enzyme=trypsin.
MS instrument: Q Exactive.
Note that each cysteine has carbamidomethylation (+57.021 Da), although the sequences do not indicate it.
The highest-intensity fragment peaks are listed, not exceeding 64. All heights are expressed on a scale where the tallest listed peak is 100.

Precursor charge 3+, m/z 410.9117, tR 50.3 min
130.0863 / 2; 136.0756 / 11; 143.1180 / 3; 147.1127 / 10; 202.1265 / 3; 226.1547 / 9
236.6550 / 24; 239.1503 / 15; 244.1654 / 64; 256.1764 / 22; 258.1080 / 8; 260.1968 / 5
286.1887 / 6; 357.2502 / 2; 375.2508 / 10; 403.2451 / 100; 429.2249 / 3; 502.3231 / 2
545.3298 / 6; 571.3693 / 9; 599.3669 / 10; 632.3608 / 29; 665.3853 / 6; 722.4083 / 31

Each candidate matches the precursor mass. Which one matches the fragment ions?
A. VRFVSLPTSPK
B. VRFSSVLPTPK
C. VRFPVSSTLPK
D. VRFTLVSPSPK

Best fit: C

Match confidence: confident, 99%
Annotated peaks: 130.0863 [y1-NH3], 147.1127 [y1], 202.1265 [b3^2], 226.1547 [y2-H2O], 239.1503 [b2-NH3], 244.1654 [y2], 256.1764 [b2], 357.2502 [y3], 375.2508 [a3], 403.2451 [b3], 429.2249 [b8-NH3^2], 545.3298 [y5], 571.3693 [a5], 599.3669 [b5], 632.3608 [y6]